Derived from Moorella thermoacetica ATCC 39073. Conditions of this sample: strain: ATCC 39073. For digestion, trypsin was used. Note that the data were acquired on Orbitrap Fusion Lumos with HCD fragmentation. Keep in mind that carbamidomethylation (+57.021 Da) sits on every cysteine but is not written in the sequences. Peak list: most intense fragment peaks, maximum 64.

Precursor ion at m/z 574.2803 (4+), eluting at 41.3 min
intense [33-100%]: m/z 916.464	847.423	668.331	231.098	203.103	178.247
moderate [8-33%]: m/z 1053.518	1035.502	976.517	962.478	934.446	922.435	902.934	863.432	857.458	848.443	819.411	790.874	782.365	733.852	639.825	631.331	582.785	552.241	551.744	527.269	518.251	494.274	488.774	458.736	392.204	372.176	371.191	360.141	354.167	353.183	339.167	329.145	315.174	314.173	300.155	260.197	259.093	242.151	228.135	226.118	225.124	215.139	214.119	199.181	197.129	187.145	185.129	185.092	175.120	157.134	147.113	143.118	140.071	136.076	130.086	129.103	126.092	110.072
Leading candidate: TEEIQLNMGPQHPSTHGVYR
Estimated confidence: 99%
Alternatives: none
Mods: none
Calculated mass: 2293.0910 Da
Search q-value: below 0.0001
Peak assignments: 175.120 [y1], 494.274 [y4], 631.331 [y5], 819.411 [y7], 916.464 [y8], 458.736 [y8^2], 1053.518 [y9], 527.269 [y9^2], 639.825 [y11^2], 668.331 [y12^2], 733.852 [y13^2], 790.874 [y14^2], 847.423 [y15^2], 231.098 [b2], 360.141 [b3], 582.785 [y10-NH3^2], 782.365 [y14-NH3^2], 902.934 [y16-NH3^2], 203.103 [a2], 185.092 [int PS], 226.118 [int PQ], 228.135 [int LN], 242.151 [int IQ], 259.093 [int EE], 353.183 [int EIQ-H2O], 354.167 [int EEI-H2O], 371.191 [int EIQ], 372.176 [int EEI], 110.072 [H immonium], 136.076 [Y immonium]